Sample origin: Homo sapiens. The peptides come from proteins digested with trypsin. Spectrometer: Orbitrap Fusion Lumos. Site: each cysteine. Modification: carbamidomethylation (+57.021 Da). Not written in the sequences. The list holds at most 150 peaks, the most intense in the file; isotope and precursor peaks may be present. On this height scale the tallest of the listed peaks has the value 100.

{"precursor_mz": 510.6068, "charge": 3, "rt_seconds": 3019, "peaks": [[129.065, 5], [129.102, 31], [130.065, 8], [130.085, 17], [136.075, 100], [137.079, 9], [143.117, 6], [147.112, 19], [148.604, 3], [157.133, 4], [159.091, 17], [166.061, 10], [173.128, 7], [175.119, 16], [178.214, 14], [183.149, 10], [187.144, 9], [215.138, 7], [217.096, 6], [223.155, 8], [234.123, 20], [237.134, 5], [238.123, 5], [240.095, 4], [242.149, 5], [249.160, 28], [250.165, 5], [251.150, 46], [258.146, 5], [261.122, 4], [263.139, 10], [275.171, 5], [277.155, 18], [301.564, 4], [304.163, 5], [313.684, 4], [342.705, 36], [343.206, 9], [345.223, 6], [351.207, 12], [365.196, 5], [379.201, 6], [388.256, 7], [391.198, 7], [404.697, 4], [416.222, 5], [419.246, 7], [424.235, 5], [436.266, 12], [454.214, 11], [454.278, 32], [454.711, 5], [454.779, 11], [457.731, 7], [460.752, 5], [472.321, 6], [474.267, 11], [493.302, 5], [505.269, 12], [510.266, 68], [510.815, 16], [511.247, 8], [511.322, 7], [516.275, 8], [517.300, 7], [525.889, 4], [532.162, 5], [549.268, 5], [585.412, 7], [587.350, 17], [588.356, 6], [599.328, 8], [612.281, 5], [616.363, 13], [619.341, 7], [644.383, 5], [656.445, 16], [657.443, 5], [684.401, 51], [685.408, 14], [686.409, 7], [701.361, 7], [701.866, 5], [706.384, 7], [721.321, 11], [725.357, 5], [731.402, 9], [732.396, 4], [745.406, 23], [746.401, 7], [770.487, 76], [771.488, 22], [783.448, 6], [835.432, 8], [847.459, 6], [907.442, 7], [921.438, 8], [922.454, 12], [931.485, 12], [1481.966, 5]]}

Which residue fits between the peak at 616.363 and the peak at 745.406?
The gap amounts to 129.043; the matching residue is glutamate (E) at residue mass 129.043.

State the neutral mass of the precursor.
In daltons, 1528.799, from (m/z − 1.00728) × 3.

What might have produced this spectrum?
1) KGIHYWEVELQK: near certain, 99%

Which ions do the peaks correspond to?
  129.102 y1-H2O
  130.085 y1-NH3
  136.075 immonium Y
  137.079 immonium Y iso1
  147.112 y1
  159.091 immonium W
  258.146 y2-NH3
  275.171 y2
  388.256 y3
  436.266 b4
  457.731 b7++
  517.300 y4
  599.328 b5
  616.363 y5
  701.361 y11++
  701.866 y11++ iso1
  745.406 y6
  931.485 y7

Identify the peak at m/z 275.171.
m/z 275.171 is assigned as y2, that is, the last 2 residues (QK), charge 1+.